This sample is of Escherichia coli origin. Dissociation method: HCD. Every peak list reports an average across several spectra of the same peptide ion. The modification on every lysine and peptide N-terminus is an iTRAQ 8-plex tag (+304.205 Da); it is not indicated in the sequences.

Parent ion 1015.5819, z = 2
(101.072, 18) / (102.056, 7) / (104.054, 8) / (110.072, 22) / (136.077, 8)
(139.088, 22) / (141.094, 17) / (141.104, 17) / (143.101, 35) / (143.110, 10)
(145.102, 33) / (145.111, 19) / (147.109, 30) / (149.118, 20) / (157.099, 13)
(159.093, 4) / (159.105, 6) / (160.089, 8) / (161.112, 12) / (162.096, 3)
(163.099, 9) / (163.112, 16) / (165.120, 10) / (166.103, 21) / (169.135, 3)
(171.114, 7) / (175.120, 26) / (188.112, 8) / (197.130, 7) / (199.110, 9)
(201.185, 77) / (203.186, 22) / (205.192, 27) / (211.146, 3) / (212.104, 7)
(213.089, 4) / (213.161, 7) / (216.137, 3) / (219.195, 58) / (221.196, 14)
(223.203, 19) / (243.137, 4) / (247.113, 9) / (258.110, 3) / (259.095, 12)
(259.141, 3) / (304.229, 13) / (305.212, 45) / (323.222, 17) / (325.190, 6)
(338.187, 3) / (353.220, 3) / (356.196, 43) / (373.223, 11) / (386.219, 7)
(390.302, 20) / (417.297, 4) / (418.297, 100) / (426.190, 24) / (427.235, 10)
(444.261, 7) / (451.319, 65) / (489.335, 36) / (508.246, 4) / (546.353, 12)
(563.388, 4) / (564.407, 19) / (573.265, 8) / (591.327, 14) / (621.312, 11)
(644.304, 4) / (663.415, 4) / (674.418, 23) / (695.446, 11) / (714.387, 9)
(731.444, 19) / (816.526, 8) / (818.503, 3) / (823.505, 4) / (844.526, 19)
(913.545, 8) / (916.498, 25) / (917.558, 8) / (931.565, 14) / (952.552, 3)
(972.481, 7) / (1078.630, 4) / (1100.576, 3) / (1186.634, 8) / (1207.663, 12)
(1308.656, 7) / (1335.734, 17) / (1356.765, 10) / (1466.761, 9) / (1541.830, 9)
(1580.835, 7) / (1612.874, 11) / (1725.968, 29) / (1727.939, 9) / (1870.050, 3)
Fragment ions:
101.072,imm Q
102.056,imm E
104.054,imm M
305.212,intact tag
356.196,internal-GQGL
390.302,a(1)
418.297,b(1)
451.319,y(1)
489.335,b(2)
546.353,b(3)
564.407,y(2)
674.418,b(4)
695.446,y(3)
731.444,b(5)
816.526,a(6)
823.505,y(4)
844.526,b(6)
913.545,b(7)-H2O
931.565,b(7)
952.552,y(5)
1078.630,b(8)
1186.634,y(7)
1207.663,b(9)
1335.734,b(10)
1356.765,y(9)
1466.761,b(11)
1541.830,y(11)
1612.874,y(12)
Call: IAGQGLSFEQMLK - high
PTMs: only the fixed ones; Formula: C77[13C]14H152N22[15N]2O25S; Matched intensity: 38%; Backbone bonds with an ion: 12 of 12; Source protein: Metalloprotease PmbA (pmbA, P0AFK0); Position in protein: 353-365; Residues the ladder does not order: none